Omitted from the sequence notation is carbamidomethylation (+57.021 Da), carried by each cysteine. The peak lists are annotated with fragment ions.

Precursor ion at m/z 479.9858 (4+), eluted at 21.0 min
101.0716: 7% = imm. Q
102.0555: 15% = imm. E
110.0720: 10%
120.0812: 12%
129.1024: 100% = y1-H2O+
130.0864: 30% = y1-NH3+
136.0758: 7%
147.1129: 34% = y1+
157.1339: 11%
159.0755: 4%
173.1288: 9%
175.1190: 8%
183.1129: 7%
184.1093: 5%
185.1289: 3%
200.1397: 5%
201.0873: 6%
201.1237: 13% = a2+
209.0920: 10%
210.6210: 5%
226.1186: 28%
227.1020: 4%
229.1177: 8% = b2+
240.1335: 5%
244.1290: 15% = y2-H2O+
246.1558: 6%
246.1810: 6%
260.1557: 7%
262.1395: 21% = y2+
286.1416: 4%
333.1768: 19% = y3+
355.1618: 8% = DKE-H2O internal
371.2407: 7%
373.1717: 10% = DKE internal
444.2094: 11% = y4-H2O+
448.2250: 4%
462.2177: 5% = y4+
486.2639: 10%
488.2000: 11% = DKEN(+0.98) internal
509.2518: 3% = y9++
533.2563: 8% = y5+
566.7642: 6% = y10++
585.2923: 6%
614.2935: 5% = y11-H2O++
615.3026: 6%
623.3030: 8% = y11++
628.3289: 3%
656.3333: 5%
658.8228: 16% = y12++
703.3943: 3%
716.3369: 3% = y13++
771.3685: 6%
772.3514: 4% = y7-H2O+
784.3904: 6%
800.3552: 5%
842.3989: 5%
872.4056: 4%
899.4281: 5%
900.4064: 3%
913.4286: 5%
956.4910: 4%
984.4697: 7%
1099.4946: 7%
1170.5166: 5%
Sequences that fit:
1. LDKEN(+0.98)AIDRAEQAEADK [50%]
2. LDKEN(+0.98)ALDRAEQAEADK [50%]
The I/L forms fit the peaks equally well.
Precursor neutral mass: 1915.914 Da

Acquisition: Source organism: Homo sapiens. Recorded for this sample: material: primary fibroblasts; treatment: untreated control; extract: nuclear protein fraction; method: LC-MS/MS Q Exactive, data-dependent, label-free. Digestion enzyme: trypsin. Fragmentation | HCD.